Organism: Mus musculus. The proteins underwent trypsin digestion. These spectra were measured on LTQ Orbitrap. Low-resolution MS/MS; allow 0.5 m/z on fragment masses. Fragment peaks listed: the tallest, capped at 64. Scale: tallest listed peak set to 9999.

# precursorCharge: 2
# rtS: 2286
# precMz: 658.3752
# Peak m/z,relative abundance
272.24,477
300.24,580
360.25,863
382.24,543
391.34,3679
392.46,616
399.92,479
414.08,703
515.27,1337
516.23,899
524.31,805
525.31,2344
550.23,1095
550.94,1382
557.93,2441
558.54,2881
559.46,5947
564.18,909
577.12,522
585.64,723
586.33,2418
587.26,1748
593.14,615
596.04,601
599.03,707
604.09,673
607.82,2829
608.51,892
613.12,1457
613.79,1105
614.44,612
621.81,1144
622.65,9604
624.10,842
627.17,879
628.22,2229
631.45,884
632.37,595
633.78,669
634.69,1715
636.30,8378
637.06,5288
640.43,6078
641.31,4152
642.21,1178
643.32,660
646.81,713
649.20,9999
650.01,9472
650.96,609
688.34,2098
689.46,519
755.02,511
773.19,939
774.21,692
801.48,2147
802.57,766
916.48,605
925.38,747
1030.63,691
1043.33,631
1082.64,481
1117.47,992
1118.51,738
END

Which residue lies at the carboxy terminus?
The residue is arginine (R).

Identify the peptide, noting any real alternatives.
TPSNDLYK(+6)PLR(+6) (0.99)

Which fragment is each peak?
  649.20 prec-18^2+
  559.46 y9^2+
  391.34 y3
  607.82 y10^2+
  525.31 y4
  628.22 b6
  801.48 y6
  688.34 y5
  515.27 b5
  550.23 y9-18^2+
  1117.47 y9 or b10-18
  773.19 b7-18
  802.57 y6 13C
  925.38 b8
  1030.63 y8
  392.46 y3 13C
  916.48 y7
  382.24 b4-18
  689.46 y5 13C